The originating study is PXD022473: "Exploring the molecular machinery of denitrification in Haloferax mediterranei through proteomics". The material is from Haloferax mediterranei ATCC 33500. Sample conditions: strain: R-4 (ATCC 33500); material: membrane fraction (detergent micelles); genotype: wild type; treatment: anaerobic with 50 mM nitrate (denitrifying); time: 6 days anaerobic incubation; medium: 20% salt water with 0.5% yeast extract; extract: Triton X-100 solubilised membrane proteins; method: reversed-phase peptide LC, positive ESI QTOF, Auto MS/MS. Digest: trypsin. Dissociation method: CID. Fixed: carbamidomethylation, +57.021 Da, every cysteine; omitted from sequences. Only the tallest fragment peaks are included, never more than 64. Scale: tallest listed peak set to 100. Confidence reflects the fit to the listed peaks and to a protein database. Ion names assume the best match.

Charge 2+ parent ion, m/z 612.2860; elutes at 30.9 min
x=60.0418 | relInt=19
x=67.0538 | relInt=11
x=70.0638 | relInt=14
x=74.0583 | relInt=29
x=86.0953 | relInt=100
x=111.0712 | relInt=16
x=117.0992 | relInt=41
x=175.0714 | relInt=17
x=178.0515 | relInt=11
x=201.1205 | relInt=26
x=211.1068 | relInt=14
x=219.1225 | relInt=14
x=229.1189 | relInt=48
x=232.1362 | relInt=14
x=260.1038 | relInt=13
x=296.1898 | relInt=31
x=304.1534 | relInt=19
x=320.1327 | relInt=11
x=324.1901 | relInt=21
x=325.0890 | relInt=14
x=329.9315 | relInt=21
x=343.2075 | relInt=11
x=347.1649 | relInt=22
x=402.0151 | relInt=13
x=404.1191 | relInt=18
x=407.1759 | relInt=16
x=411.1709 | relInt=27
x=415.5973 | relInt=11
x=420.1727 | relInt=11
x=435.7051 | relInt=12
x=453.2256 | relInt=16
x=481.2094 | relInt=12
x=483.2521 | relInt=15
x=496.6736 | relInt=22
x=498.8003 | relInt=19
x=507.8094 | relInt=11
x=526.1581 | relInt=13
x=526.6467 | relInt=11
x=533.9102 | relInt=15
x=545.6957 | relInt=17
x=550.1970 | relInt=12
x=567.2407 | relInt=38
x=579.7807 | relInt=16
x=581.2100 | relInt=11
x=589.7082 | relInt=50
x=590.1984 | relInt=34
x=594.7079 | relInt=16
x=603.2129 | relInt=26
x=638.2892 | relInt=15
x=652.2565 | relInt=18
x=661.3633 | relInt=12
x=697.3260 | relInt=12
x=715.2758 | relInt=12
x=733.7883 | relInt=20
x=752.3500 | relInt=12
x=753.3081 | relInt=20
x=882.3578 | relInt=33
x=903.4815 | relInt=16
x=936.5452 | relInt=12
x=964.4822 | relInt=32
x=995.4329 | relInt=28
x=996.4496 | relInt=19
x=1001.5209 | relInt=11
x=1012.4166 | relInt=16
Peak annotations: 347.1649 = y3, 638.2892 = y6, 753.3081 = y7, 882.3578 = y8, 995.4329 = y9, 229.1189 = b2, 211.1068 = b2-H2O, 324.1901 = b3-H2O, 453.2256 = b4-H2O, 201.1205 = a2, 86.0953 = immonium L/I
Assignment: EVIEDAGYGDR [0.99]
Chemical formula: C51H78N14O21
Calculated monoisotopic mass: 1222.5466 Da
Bond coverage: 5 of 10
Protein match: Peptidase (pepQ1, I3R3A4)
Protein positions: 286-296
Organism: Haloferax mediterranei
Measured neutral mass: 1222.557 Da